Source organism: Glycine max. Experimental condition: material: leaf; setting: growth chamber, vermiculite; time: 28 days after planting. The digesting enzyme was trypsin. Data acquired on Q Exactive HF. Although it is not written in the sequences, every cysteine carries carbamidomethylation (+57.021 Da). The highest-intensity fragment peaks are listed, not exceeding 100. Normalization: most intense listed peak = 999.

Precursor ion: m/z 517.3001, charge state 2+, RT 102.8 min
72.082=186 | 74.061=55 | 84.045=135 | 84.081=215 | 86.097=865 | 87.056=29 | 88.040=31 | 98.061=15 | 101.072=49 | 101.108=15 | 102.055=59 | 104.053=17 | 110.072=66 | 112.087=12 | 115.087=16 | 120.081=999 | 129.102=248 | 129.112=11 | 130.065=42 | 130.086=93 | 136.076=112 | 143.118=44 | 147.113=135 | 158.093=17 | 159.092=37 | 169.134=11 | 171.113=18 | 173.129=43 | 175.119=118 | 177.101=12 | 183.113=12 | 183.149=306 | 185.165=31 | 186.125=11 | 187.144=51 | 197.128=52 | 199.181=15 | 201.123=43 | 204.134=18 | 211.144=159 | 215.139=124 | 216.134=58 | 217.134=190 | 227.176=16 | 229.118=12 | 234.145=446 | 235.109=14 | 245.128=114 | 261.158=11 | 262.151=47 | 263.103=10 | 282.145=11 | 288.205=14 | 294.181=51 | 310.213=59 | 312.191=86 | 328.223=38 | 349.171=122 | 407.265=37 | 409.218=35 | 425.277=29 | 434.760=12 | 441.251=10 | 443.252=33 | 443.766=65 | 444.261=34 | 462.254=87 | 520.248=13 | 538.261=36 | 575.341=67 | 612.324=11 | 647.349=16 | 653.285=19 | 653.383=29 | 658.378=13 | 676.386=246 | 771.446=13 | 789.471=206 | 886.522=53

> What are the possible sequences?
FPLTLLDSK, firm

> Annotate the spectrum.
120.08 (imm F) | 86.10 (imm L/I) | 234.15 (y2) | 183.15 (int. PL-CO) | 129.10 (y1-H2O) | 676.39 (y6) | 84.08 (imm K-NH3) | 789.47 (y7) | 217.13 (a2) | 211.14 (int. PL) | 147.11 (y1) | 215.14 (int. LT) | 349.17 (y3) | 245.13 (b2) | 130.09 (y1-NH3) | 462.25 (y4) | 312.19 (int. PLT) | 575.34 (y5) | 443.77 (y8++) | 310.21 (int. LTL-H2O) | 216.13 (y2-H2O) | 74.06 (imm T) | 886.52 (y8) | 197.13 (int. LT-H2O) | 294.18 (int. PLT-H2O) | 187.14 (int. LT-CO) | 201.12 (int. LD-CO) | 328.22 (int. LTL) | 443.25 (int. TLLD) | 88.04 (imm D) | 425.28 (int. PLTL) | 653.38 (int. PLTLLD) | 227.18 (int. LL) | 199.18 (int. LL-CO) | 101.11 (imm K) | 658.38 (y6-H2O) | 434.76 (y8-H2O++) | 229.12 (int. LD) | 441.25 (b4-H2O)

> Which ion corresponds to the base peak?
Peak m/z 120.081 -> imm F: the immonium ion of phenylalanine.